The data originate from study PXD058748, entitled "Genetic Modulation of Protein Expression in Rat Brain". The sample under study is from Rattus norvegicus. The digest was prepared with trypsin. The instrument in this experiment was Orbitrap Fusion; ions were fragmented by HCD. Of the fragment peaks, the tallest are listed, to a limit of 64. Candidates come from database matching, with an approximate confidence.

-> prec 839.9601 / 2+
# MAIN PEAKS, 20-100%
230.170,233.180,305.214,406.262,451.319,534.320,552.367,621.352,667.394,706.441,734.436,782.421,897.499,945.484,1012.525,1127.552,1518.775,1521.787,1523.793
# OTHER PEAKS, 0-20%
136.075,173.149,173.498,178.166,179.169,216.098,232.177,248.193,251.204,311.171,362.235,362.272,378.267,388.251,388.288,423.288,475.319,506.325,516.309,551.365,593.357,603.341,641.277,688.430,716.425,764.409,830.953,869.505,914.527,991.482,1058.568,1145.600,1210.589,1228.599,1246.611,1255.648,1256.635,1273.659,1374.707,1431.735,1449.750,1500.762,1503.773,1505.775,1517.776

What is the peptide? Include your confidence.
(tmtpro)-TQSIYDDTK(tmtpro)
How sure: very high, 99%
Also possible: -

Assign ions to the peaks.
136.075  imm(Y)
216.098  int(QS)
305.214  cleaved tag
378.267  a1
406.262  b1
451.319  y1
506.325  a2
516.309  b2-H2O
534.320  b2
552.367  y2
593.357  a3
603.341  b3-H2O
621.352  b3
667.394  y3
706.441  a4
716.425  b4-H2O
734.436  b4
764.409  y4-H2O
782.421  y4
830.953  precursor-H2O++
869.505  a5
897.499  b5
945.484  y5
1012.525  b6
1058.568  y6
1127.552  b7
1145.600  y7
1210.589  b8-H2O
1228.599  b8
1255.648  y8-H2O
1256.635  y8-NH3
1273.659  y8

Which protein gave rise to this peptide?
Amino acid transporter (Q8R462), residues 285 to 293; it is shared, with other genes numbering 1.